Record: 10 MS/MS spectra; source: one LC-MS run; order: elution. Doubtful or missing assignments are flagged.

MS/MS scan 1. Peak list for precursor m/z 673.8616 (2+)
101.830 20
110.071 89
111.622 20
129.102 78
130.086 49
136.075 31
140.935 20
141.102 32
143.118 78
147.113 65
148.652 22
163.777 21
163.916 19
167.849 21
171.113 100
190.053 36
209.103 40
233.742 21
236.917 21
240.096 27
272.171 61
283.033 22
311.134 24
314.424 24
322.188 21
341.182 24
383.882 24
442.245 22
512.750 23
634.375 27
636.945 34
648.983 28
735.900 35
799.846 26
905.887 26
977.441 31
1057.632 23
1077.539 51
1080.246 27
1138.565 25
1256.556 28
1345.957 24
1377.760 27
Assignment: AVVDEQASTVSLK (90%)
Formula: C57H99N15O22
Bond coverage: 4 of 12
Protein match: Protein phosphatase 1 regulatory subunit 21 (PPP1R21, A0A671YQL8)
Peak annotations:
101.830 20 ?
110.071 89 ?
111.622 20 ?
129.102 78 y1-H2O+
130.086 49 y1-NH3+
136.075 31 ?
140.935 20 ?
141.102 32 ?
143.118 78 a2+
147.113 65 y1+
148.652 22 ?
163.777 21 ?
163.916 19 ?
167.849 21 ?
171.113 100 b2+
190.053 36 ?
209.103 40 ?
233.742 21 ?
236.917 21 ?
240.096 27 ?
272.171 61 ?
283.033 22 ?
311.134 24 ?
314.424 24 ?
322.188 21 ?
341.182 24 ?
383.882 24 ?
442.245 22 ?
512.750 23 ?
634.375 27 y6+
636.945 34 ?
648.983 28 ?
735.900 35 ?
799.846 26 ?
905.887 26 ?
977.441 31 ?
1057.632 23 ?
1077.539 51 y10+
1080.246 27 ?
1138.565 25 ?
1256.556 28 ?
1345.957 24 ?
1377.760 27 ?

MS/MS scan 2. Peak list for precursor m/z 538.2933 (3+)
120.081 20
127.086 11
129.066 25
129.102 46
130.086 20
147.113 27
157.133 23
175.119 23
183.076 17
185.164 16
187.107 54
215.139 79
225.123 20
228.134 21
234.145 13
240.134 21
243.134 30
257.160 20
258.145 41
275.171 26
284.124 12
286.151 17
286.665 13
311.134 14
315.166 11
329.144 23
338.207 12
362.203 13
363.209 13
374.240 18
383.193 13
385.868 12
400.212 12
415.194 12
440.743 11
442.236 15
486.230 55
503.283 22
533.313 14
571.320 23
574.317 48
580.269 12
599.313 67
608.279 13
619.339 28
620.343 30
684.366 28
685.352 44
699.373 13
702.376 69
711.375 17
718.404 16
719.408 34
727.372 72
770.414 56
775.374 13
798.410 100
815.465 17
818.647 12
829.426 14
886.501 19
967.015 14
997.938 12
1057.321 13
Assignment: EREAIQAIQAEVQK (99%)
Formula: C68H117N21O24
Bond coverage: 12 of 13
Protein match: Actinin alpha 4 (ACTN4, A0A671W9K9)
Peak annotations:
120.081 20 ?
127.086 11 ?
129.066 25 ?
129.102 46 y1-H2O+
130.086 20 y1-NH3+
147.113 27 y1+
157.133 23 ?
175.119 23 ?
183.076 17 ?
185.164 16 ?
187.107 54 ?
215.139 79 ?
225.123 20 ?
228.134 21 internal-VQ
234.145 13 ?
240.134 21 ?
243.134 30 ?
257.160 20 y2-H2O+
258.145 41 y2-NH3+
275.171 26 y2+
284.124 12 ?
286.151 17 b2+
286.665 13 ?
311.134 14 internal-QAE-H2O
315.166 11 ?
329.144 23 internal-QAE
338.207 12 ?
362.203 13 ?
363.209 13 ?
374.240 18 y3+
383.193 13 ?
385.868 12 ?
400.212 12 ?
415.194 12 b3+
440.743 11 ?
442.236 15 ?
486.230 55 b4+
503.283 22 y4+
533.313 14 ?
571.320 23 a5+
574.317 48 y5+
580.269 12 ?
599.313 67 b5+
608.279 13 ?
619.339 28 ?
620.343 30 ?
684.366 28 y6-H2O+
685.352 44 y6-NH3+
699.373 13 a6+
702.376 69 y6+
711.375 17 ?
718.404 16 ?
719.408 34 ?
727.372 72 b6+
770.414 56 a7+
775.374 13 ?
798.410 100 b7+
815.465 17 y7+
818.647 12 ?
829.426 14 ?
886.501 19 y8+
967.015 14 ?
997.938 12 ?
1057.321 13 ?

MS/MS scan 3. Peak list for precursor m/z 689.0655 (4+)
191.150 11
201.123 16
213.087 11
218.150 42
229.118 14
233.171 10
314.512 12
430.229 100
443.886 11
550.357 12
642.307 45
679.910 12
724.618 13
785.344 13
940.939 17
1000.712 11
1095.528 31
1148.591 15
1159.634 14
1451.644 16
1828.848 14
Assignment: IDDADDTKPEEWDKPENIPDPDAK (60%); alternatively something unlisted (40%)
Peak annotations:
191.150 11 ?
201.123 16 a2+
213.087 11 internal-PD
218.150 42 y2+
229.118 14 b2+
233.171 10 ?
314.512 12 ?
430.229 100 y4+
443.886 11 ?
550.357 12 ?
642.307 45 y6+
679.910 12 ?
724.618 13 ?
785.344 13 internal-PEEWDK
940.939 17 ?
1000.712 11 ?
1095.528 31 y10+
1148.591 15 ?
1159.634 14 ?
1451.644 16 ?
1828.848 14 ?

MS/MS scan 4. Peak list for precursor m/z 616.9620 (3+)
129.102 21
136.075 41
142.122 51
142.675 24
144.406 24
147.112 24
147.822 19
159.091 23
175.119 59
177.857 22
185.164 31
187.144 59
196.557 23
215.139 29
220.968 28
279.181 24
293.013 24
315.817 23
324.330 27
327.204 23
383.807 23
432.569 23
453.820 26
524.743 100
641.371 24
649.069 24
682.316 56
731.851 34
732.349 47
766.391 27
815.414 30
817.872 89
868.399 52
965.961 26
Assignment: LTGDVLSDWTEDEGRR (90%)
Formula: C77H121N23O30
Bond coverage: 6 of 15
Protein match: Aspartate dehydrogenase domain-containing protein (aspdh, A0A671VRU8)
Peak annotations:
129.102 21 ?
136.075 41 ?
142.122 51 ?
142.675 24 ?
144.406 24 ?
147.112 24 ?
147.822 19 ?
159.091 23 W immonium
175.119 59 y1+
177.857 22 ?
185.164 31 ?
187.144 59 a2+
196.557 23 ?
215.139 29 b2+
220.968 28 ?
279.181 24 ?
293.013 24 ?
315.817 23 ?
324.330 27 ?
327.204 23 ?
383.807 23 ?
432.569 23 ?
453.820 26 ?
524.743 100 y8++
641.371 24 ?
649.069 24 ?
682.316 56 y11++
731.851 34 y12++
732.349 47 y12++ iso1
766.391 27 ?
815.414 30 ?
817.872 89 y14++
868.399 52 y15++
965.961 26 ?

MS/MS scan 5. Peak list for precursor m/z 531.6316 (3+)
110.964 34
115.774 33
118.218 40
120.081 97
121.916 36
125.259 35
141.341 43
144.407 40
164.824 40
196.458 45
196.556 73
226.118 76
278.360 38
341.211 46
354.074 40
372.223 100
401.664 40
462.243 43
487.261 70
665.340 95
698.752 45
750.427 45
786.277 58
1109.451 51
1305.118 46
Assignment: DRFVFLTQTLPQK (60%); alternatively something unlisted (40%)
Peak annotations:
110.964 34 ?
115.774 33 ?
118.218 40 ?
120.081 97 F immonium
121.916 36 ?
125.259 35 ?
141.341 43 ?
144.407 40 ?
164.824 40 ?
196.458 45 ?
196.556 73 ?
226.118 76 ?
278.360 38 ?
341.211 46 ?
354.074 40 ?
372.223 100 y3+
401.664 40 ?
462.243 43 ?
487.261 70 ?
665.340 95 b5+
698.752 45 ?
750.427 45 ?
786.277 58 ?
1109.451 51 ?
1305.118 46 ?

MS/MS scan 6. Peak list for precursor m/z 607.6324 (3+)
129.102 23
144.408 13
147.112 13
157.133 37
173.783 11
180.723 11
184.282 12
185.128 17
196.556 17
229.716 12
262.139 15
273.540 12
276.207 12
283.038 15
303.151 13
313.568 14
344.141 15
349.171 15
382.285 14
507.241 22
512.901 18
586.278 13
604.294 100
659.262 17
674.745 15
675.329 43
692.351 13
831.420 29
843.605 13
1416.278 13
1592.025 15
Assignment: AINPENGFFGVAPGTSDK (90%)
Formula: C81H121N21O27
Bond coverage: 8 of 17
Peak annotations:
129.102 23 y1-H2O+
144.408 13 ?
147.112 13 y1+
157.133 37 a2+
173.783 11 ?
180.723 11 ?
184.282 12 ?
185.128 17 b2+
196.556 17 ?
229.716 12 ?
262.139 15 y2+
273.540 12 ?
276.207 12 ?
283.038 15 ?
303.151 13 ?
313.568 14 ?
344.141 15 ?
349.171 15 y3+
382.285 14 ?
507.241 22 y5+
512.901 18 ?
586.278 13 y6-H2O+
604.294 100 y6+
659.262 17 ?
674.745 15 ?
675.329 43 y7+
692.351 13 ?
831.420 29 y9+
843.605 13 ?
1416.278 13 ?
1592.025 15 ?

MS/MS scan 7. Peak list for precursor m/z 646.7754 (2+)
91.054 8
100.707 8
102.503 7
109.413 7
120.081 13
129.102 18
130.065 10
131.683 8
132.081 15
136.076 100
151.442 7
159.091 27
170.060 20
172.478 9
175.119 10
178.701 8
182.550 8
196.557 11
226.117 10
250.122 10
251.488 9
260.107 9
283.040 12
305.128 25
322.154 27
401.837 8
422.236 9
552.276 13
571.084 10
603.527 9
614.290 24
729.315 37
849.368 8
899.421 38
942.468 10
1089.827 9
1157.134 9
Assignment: DDYGLDFYER (90%)
Formula: C58H77N13O21
Bond coverage: 4 of 9
Protein match: Dehydrogenase/reductase (SDR family) member 9 (DHRS9, A0A671TML1)
Peak annotations:
91.054 8 ?
100.707 8 ?
102.503 7 ?
109.413 7 ?
120.081 13 F immonium
129.102 18 ?
130.065 10 ?
131.683 8 ?
132.081 15 ?
136.076 100 Y immonium
151.442 7 ?
159.091 27 ?
170.060 20 ?
172.478 9 ?
175.119 10 y1+
178.701 8 ?
182.550 8 ?
196.557 11 ?
226.117 10 ?
250.122 10 ?
251.488 9 ?
260.107 9 ?
283.040 12 ?
305.128 25 ?
322.154 27 ?
401.837 8 ?
422.236 9 ?
552.276 13 ?
571.084 10 ?
603.527 9 ?
614.290 24 y4+
729.315 37 y5+
849.368 8 ?
899.421 38 y7+
942.468 10 ?
1089.827 9 ?
1157.134 9 ?

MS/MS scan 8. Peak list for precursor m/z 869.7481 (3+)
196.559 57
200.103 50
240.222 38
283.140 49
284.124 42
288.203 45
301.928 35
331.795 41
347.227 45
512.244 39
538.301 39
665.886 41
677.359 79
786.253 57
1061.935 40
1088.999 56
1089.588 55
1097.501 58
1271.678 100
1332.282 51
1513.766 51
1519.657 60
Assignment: QATLPVVDHQTC[+57.0215]SSYGWWGSTVK (60%); alternatively something unlisted (40%)
Peak annotations:
196.559 57 ?
200.103 50 b2+
240.222 38 ?
283.140 49 b3-H2O+
284.124 42 b3-NH3+
288.203 45 ?
301.928 35 ?
331.795 41 ?
347.227 45 y3+
512.244 39 ?
538.301 39 ?
665.886 41 ?
677.359 79 y6+
786.253 57 ?
1061.935 40 ?
1088.999 56 y19-NH3++
1089.588 55 ?
1097.501 58 y19++
1271.678 100 ?
1332.282 51 ?
1513.766 51 ?
1519.657 60 ?

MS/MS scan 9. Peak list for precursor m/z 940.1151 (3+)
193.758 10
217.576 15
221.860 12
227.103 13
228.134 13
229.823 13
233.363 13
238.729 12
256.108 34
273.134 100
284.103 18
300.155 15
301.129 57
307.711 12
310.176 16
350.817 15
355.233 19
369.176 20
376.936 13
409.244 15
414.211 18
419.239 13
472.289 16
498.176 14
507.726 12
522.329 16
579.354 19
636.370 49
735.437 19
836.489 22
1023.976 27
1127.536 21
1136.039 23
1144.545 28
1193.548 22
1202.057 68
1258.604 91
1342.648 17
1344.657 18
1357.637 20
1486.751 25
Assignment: GIESVTEM[+15.9949]VDANTIC[+57.0215]NTMTVGGIVYK (85%); alternatively something unlisted (15%)
Formula: C118H196N30O43S3
Bond coverage: 9 of 25
Protein match: Fatty acid-binding protein, liver (FABP1, A0A671V0C2)
Peak annotations:
193.758 10 ?
217.576 15 ?
221.860 12 ?
227.103 13 ?
228.134 13 internal-GGI
229.823 13 ?
233.363 13 ?
238.729 12 ?
256.108 34 ?
273.134 100 ?
284.103 18 ?
300.155 15 b3+
301.129 57 ?
307.711 12 ?
310.176 16 y2+
350.817 15 ?
355.233 19 ?
369.176 20 b4-H2O+
376.936 13 ?
409.244 15 y3+
414.211 18 ?
419.239 13 ?
472.289 16 ?
498.176 14 ?
507.726 12 ?
522.329 16 y4+
579.354 19 y5+
636.370 49 y6+
735.437 19 y7+
836.489 22 y8+
1023.976 27 ?
1127.536 21 ?
1136.039 23 ?
1144.545 28 ?
1193.548 22 ?
1202.057 68 ?
1258.604 91 ?
1342.648 17 y12+
1344.657 18 ?
1357.637 20 ?
1486.751 25 ?

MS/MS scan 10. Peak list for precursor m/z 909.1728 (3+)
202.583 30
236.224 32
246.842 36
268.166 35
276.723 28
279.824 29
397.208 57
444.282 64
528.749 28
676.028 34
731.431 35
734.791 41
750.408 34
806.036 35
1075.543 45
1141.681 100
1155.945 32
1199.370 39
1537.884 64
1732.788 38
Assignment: IQAMFLWNALPAVEPSLLSSLPSLK (60%); alternatively something unlisted (40%)
Peak annotations:
202.583 30 ?
236.224 32 ?
246.842 36 ?
268.166 35 internal-PAV
276.723 28 ?
279.824 29 ?
397.208 57 internal-PAVE
444.282 64 y4+
528.749 28 ?
676.028 34 ?
731.431 35 y7+
734.791 41 ?
750.408 34 ?
806.036 35 ?
1075.543 45 b9+
1141.681 100 y11+
1155.945 32 ?
1199.370 39 ?
1537.884 64 y15+
1732.788 38 ?

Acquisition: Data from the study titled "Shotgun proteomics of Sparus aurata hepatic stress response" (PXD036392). The sample analysed here came from Sparus aurata. The sample: material: liver; trial: overcrowding; time: 54 days. The protease used was trypsin. Mass spectrometer used: Q Exactive.